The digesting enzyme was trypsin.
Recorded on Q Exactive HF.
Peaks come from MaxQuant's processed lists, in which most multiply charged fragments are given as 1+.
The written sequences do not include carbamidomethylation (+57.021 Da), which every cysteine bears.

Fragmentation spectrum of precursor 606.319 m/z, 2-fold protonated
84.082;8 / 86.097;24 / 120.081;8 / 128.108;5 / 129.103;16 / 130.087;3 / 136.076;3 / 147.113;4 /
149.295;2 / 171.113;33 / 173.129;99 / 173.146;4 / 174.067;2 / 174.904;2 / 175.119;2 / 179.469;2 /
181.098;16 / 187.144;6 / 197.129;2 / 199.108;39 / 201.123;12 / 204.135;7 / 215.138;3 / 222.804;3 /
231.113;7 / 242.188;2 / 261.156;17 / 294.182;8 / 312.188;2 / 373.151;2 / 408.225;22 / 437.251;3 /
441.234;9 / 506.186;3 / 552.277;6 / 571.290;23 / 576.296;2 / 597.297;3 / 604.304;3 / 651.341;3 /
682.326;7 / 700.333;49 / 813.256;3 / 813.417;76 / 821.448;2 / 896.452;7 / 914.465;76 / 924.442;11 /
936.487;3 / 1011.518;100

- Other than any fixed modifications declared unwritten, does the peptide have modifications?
  The answer is no.

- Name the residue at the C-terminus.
  K, that is, lysine.

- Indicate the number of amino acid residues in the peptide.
  A total of 11 residues.

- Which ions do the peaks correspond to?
  y1 +K at 147.113, y2 +G at 204.135, y3 +G at 261.156, y4 +F at 408.225, y5 +Y at 571.290, y6 +E at 700.333, y7 +I at 813.417, y8 +T at 914.465, y9 +P at 1011.518, b2 +SI at 201.123, y1-H2O at 129.103, y1-NH3 at 130.087, y6-H2O at 682.326, y8-H2O at 896.452, a2 at 173.129, internal-PT-CO at 171.113, internal-PT-H2O at 181.098, internal-TI-CO at 187.144, internal-TI-H2O at 197.129, internal-PT at 199.108, internal-TI at 215.138, internal-PTIE at 441.234, internal-PTIEY at 604.304, imm. K-NH3 at 84.082, imm. L/I at 86.097, imm. F at 120.081, imm. Y at 136.076

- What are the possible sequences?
  1. SIPTIEYFGGK (high)

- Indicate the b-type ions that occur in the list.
  b2.

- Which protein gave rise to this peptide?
  Fatty acid synthase subunit beta (VDGE_00631, A0A444S966), residues 1162 to 1172 (not unique: other genes encoding it, 1).

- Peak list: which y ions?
  y1, y2, y3, y4, y5, y6, y7, y8 and y9.

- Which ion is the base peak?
  The ion y9 accounts for m/z 1011.518: the last 9 residues (PTIEYFGGK), charge 1+.